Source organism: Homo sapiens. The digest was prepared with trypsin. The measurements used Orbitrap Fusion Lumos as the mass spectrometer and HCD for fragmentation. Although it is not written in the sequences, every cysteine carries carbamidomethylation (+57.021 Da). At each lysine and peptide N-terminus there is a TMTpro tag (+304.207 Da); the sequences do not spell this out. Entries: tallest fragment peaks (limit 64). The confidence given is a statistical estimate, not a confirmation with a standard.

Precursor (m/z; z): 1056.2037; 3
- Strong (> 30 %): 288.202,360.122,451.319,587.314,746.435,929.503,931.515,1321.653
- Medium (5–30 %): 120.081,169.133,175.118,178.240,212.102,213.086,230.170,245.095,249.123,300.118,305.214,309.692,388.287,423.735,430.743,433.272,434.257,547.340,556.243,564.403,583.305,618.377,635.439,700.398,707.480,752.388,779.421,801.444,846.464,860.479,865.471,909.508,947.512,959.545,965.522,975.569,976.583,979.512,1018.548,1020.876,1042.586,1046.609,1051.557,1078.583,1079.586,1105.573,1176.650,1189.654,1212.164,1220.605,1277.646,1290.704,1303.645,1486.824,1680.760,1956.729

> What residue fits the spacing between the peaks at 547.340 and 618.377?
They sit 71.037 apart, and that matches alanine (A) (residue mass 71.037).

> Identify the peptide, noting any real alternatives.
ELAQNASSDTPM[Oxidation]DPVTFIQTLPSDLR, probability 0.99

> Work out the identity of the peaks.
120.08 = Imm-F, 175.12 = y(1), 213.09 = internal DP, 245.10 = internal PM[Oxidation], 249.12 = internal TF, 288.20 = y(2), 300.12 = internal PSD, 305.21 = intact tag, 360.12 = internal PM[Oxidation]D, 434.26 = b(1), 547.34 = b(2), 556.24 = internal PM[Oxidation]DPV, 587.31 = y(5), 618.38 = b(3), 700.40 = y(6), 746.44 = b(4), 801.44 = y(7), 860.48 = b(5), 929.50 = y(8), 931.52 = b(6), 1018.55 = b(7), 1042.59 = y(9), 1105.57 = b(8), 1189.65 = y(10), 1220.61 = b(9), 1290.70 = y(11), 1303.65 = b(10)-18, 1321.65 = b(10), 1486.82 = y(13), 1680.76 = b(13)